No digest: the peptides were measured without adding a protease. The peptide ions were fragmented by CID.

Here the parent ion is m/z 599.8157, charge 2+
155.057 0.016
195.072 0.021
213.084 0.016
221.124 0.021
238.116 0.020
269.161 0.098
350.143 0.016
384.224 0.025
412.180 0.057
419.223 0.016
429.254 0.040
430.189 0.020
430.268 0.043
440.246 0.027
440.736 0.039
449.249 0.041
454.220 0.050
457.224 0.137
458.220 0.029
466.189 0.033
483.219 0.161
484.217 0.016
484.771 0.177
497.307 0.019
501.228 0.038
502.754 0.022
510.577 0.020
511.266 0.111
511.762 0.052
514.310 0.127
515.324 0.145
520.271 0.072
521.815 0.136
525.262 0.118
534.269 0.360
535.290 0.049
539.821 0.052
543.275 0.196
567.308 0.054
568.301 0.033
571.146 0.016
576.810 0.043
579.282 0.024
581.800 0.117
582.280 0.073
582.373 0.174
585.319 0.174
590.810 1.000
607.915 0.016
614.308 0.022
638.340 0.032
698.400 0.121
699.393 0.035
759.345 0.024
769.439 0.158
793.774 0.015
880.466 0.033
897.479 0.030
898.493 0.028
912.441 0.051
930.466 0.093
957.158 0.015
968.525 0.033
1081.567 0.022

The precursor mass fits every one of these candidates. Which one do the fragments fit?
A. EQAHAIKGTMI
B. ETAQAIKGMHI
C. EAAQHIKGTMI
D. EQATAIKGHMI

ETAQAIKGMHI, listed as B. Matched b and y fragment ions: 2 for A, 14 for B, 2 for C and 9 for D.

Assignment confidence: 0.99
Fragment annotation:
213.084 → b2-H2O
269.161 → y2
384.224 → int AQAI
412.180 → b4-H2O
430.189 → b4
440.736 → y8-NH3^2
449.249 → y8^2
454.220 → int KGMH
457.224 → y4
483.219 → b5-H2O
484.771 → y9^2
501.228 → b5
525.262 → b10-H2O^2
534.269 → b10^2
535.290 → y10^2
568.301 → y5-NH3
585.319 → y5
590.810 → prec-H2O^2
614.308 → b6
698.400 → y6
769.439 → y7
880.466 → y8-NH3
930.466 → b9
968.525 → y9